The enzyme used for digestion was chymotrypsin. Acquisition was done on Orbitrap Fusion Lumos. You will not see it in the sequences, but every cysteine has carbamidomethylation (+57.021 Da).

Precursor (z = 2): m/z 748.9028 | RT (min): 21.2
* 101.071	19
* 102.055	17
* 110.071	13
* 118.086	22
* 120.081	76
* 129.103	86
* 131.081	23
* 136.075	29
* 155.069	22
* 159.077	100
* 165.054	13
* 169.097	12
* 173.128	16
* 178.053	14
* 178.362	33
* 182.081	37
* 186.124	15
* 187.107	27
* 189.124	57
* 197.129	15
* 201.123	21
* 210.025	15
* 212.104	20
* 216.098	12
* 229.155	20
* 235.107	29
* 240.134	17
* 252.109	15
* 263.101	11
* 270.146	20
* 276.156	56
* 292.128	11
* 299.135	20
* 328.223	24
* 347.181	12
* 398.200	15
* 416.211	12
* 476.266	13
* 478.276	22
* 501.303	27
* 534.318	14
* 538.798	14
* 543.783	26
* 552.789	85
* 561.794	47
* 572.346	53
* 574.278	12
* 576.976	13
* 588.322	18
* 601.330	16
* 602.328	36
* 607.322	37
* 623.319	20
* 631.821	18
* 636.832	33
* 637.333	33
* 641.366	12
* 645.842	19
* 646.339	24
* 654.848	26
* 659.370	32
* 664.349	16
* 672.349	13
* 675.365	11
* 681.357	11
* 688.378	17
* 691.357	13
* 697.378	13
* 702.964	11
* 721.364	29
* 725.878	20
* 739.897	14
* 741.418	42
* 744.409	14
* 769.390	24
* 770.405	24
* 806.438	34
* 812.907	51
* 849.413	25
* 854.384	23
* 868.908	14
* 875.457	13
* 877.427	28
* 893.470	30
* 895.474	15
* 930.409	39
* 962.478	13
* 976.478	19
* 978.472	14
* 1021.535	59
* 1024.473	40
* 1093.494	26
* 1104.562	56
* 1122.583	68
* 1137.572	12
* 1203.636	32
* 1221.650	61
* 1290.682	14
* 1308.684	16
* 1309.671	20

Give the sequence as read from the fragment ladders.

A neutral mass of 1495.791 Da follows from the precursor at m/z 748.9028 with charge 2+.

y ladder (C-terminus first), start = water + proton (19.018):
y1 118.086: +99.068 = V
y2 189.124: +71.038 = A
y3 276.156: +87.032 = S
y5 476.266: +200.110 = a gap that fits L/I + S, or T + V (order open)
y7 691.357: +215.091 = a gap that fits N + T, or Q + S (order open)
Subtract the last y ion from the whole peptide (MH+): 805.44 = unidentified residues

Start at 1.007 (a proton) and follow the b series from the N-terminus:
b ion 501.303: +500.296 = unidentified residues
b ion 572.346: +71.043 = A
b ion 659.370: +87.024 = S
b ion 806.438: +147.068 = F
b ion 893.470: +87.032 = S
b ion 1021.535: +128.065 = Q
b ion 1122.583: +101.048 = T
b ion 1221.650: +99.067 = V
b ion 1308.684: +87.034 = S
Spacing between the final b ion and MH+ minus water: 170.10 = a gap that fits A + V, or G + L/I (order open)

Result: [500.296 Da]ASFSQTVSAV, incomplete where a mass is shown.

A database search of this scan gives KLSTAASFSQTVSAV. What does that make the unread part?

KLSTA accounts for the 500.296 gap (calc. 500.296).
Peptide mass: 1495.788 Da (calculated).

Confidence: 0.99
What each peak is: immonium Q (101.071), y1 (118.086), immonium F (120.081), y2 (189.124), y3 (276.156), SQTV internal (416.211), y5 (476.266), b5 (501.303), b11-H2O++ (552.789), b11++ (561.794), b6 (572.346), b12-H2O++ (602.328), b7-H2O (641.366), b13-H2O++ (645.842), b13-NH3++ (646.339), b13++ (654.848), b7 (659.370), b14-H2O++ (681.357), y7 (691.357), prec-H2O++ (739.897), b8 (806.438), b9-H2O (875.457), b9 (893.470), b10 (1021.535), b11-H2O (1104.562), b11 (1122.583), b12-H2O (1203.636), b12 (1221.650), b13-H2O (1290.682), b13 (1308.684)